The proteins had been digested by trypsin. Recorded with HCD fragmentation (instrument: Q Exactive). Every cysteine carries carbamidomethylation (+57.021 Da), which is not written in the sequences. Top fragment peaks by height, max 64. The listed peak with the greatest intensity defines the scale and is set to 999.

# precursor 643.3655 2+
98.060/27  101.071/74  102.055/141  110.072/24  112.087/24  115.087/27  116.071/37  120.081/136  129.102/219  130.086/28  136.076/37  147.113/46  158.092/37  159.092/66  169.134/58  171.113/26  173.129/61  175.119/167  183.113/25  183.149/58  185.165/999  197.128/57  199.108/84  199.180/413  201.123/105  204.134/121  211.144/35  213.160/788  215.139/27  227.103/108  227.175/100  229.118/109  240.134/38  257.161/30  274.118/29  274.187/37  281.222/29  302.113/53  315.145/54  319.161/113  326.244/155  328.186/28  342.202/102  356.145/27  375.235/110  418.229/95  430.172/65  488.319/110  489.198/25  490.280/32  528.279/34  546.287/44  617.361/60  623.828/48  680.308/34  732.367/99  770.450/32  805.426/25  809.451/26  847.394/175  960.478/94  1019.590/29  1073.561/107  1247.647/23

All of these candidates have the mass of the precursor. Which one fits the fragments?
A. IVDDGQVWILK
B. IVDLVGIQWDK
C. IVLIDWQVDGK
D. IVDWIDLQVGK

The answer is IVLIDWQVDGK, option C. Ion matches (b and y): 4 for A, 4 for B, 11 for C and 5 for D.

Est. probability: 90%
Identified fragments:
101.071 → imm Q
129.102 → y1-H2O
130.086 → y1-NH3
147.113 → y1
159.092 → imm W
185.165 → a2
199.180 → int(LI-CO)
201.123 → int(ID-CO)
204.134 → y2
213.160 → b2
227.175 → int(LI)
229.118 → int(ID)
274.118 → int(DW-CO)
302.113 → int(DW)
315.145 → int(WQ)
319.161 → y3
326.244 → b3
342.202 → int(LID)
418.229 → y4
430.172 → int(DWQ)
528.279 → y5-H2O
546.287 → y5
732.367 → y6
847.394 → y7
960.478 → y8
1073.561 → y9